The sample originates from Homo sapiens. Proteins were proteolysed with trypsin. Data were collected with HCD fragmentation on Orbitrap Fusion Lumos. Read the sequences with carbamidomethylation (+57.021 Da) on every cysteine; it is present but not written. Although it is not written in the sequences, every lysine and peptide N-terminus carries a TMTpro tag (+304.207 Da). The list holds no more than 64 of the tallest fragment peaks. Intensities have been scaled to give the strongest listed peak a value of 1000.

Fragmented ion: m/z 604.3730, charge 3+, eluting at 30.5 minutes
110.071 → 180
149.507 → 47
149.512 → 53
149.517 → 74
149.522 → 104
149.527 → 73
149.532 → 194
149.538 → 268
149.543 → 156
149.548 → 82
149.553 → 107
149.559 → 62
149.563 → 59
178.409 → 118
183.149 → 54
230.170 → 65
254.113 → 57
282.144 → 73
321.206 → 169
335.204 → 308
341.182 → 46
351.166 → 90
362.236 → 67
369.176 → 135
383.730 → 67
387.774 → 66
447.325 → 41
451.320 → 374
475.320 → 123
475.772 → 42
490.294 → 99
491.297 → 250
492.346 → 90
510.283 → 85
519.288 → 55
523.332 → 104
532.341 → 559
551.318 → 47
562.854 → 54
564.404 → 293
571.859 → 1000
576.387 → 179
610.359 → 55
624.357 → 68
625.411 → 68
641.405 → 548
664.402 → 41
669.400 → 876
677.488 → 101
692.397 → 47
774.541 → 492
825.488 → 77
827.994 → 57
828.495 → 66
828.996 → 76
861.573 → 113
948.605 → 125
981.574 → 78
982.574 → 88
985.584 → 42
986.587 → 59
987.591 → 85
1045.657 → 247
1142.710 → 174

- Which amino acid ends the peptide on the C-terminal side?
  That is lysine (K).

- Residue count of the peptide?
  12 residues long.

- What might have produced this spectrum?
  GLGHPPSSPLLK
Confidence: 99%
Other possibilities: nothing close

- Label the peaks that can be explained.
  110.07 H immonium; 282.14 PPS internal; 335.20 b4^2; 362.24 b1; 369.18 PPSS internal; 383.73 b5^2; 387.77 y4^2; 447.33 a2; 451.32 y1; 475.32 b2; 475.77 b7^2; 510.28 b8-H2O^2; 519.29 b8^2; 523.33 y7^2; 532.34 b3; 562.85 y8-H2O^2; 564.40 y2; 571.86 y8^2; 624.36 b10^2; 641.41 a4; 669.40 b4; 677.49 y3; 774.54 y4; 861.57 y5; 948.61 y6; 1045.66 y7; 1142.71 y8

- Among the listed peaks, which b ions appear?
  b1, b2, b3, b4, b5, b7, b8 and b10.

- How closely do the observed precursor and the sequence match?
  Referenced to the computed m/z of 604.3727, the error is +0.5 ppm.

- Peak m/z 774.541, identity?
  That peak, m/z 774.541, is y4: the last 4 residues (PLLK), charge 1+.

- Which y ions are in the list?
  y1, y2, y3, y4, y5, y6, y7 and y8.